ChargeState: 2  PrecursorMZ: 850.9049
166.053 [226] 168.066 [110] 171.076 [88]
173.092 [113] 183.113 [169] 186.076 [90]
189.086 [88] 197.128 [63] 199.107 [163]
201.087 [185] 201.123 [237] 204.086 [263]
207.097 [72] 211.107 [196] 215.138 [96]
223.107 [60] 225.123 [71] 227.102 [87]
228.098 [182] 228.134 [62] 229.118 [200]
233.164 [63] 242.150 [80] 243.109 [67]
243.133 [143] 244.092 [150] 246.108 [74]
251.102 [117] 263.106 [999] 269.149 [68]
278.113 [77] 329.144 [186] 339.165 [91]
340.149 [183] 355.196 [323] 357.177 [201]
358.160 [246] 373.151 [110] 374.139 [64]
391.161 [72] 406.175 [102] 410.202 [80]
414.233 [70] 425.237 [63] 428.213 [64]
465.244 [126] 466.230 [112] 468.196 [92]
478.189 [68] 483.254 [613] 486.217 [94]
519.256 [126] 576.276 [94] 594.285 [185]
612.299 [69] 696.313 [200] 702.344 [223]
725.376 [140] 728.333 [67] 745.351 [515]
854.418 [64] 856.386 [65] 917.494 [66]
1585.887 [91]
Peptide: EVELNELEPEKQPM[+15.9949]
Reliability: confident, 99%
Molecular formula: C72H117N17O28S | Calculated monoisotopic mass: 1699.7975 Da | Matched intensity: 52% | Bond coverage: 7 of 13 | Source protein: Amino acid transporter heavy chain SLC3A2 (SLC3A2, P08195) | Protein positions: 112-125 | Protein's organism: Homo sapiens | Precursor neutral mass: 1699.795 Da
Peak annotations:
- 166.053: y1
- 199.107: y2-CH4SO
- 201.123: a2
- 211.107: b2-H2O
- 229.118: b2
- 263.106: y2
- 339.165: internal-ELN-H2O
- 340.149: b3-H2O
- 355.196: internal-PEK
- 357.177: internal-ELN
- 358.160: b3
- 373.151: y3-H2O
- 374.139: y3-NH3
- 391.161: y3
- 483.254: internal-PEKQ
- 486.217: internal-ELNE
- 519.256: y4
- 696.313: b6-H2O
- 728.333: y6-NH3
- 745.351: y6
- 856.386: y7-H2O

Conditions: Species: Homo sapiens. Conditions of this sample: material: cells; extract: streptavidin pull-down of biotinylated proteins. Cleaved with trypsin. Instrument for these spectra: Q Exactive HF. The software merged each recognised isotope cluster into one peak at charge 1.